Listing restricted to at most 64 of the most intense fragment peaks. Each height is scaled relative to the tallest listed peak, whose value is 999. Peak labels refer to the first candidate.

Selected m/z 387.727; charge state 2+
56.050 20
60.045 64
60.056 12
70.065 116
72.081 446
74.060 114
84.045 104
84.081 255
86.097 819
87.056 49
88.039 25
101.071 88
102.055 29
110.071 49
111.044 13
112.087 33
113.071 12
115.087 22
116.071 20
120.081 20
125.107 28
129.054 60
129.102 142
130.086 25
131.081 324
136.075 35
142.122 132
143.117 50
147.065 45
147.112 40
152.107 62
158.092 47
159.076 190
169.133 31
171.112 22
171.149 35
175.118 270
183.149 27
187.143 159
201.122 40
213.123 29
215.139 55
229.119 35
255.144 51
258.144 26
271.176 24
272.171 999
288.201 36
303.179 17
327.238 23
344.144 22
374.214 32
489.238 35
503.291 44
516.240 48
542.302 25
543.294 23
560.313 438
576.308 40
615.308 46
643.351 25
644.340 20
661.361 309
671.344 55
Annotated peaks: 60.045 (imm(S)); 74.060 (imm(T)); 84.045 (imm(Q-NH3)); 86.097 (imm(L/I)); 101.071 (imm(Q)); 112.087 (imm(R-NH3)); 158.092 (y1-NH3+); 175.118 (y1+); 187.143 (a2+); 215.139 (b2+); 271.176 (y2-NH3+); 288.201 (y2+); 503.291 (y4+); 542.302 (y5-H2O+); 560.313 (y5+); 643.351 (y6-H2O+); 644.340 (y6-NH3+); 661.361 (y6+)
Proposed peptide: LTGSQLR (high)
Calculated monoisotopic mass: 773.4396 Da
Share of listed intensity explained: 41%
Backbone bonds with an ion: 5 of 6
Observed mass: 773.439 Da

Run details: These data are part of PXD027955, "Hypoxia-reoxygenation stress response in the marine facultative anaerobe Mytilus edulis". Sample species: Mytilus edulis. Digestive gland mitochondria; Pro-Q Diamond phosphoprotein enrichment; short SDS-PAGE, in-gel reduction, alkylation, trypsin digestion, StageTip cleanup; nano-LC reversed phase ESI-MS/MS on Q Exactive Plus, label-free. Sample conditions: material: digestive gland mitochondria; extract: phosphoprotein enrichment; treatment: normoxic control. Protein cleavage by trypsin.